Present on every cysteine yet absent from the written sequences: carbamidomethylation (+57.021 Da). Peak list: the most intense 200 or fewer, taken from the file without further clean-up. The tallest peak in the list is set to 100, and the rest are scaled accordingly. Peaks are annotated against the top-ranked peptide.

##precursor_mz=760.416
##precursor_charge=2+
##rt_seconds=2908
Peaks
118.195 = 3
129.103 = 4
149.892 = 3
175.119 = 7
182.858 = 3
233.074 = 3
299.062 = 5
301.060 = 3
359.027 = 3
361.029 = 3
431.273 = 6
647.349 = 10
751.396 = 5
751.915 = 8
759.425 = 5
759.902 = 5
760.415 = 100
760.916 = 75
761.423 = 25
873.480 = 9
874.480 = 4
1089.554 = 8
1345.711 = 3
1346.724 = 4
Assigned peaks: y1 = 175.119, y3 = 431.273, y5 = 647.349, b7 = 873.480, b9 = 1089.554, b11 = 1345.711, p++ = 760.415, p++ M+1 = 760.916, p++ M+2 = 761.423, b7 M+1 = 874.480, b11 M+1 = 1346.724
Top candidate: FIIRVEDTDQKR
ID confidence: fairly confident
Runners-up: n/a
Modified residues: none
Elemental formula: C66H110N20O21
Theoretical neutral mass: 1518.8154 Da
Intensity explained: 83%
Cleavages seen: 3 of 11
Protein match: Glutamate--tRNA ligase (gltX, A0ABN3ZL38)
Protein positions: 39-50
Observed mass: 1518.817 Da
Order not shown by the fragments: F1-D7, T8-D9, Q10-K11

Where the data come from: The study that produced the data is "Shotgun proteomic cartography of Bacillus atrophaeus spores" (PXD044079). The sample analysed here came from Bacillus atrophaeus ATCC 9372. Protease for the digest: trypsin. MS/MS acquired on Q Exactive HF.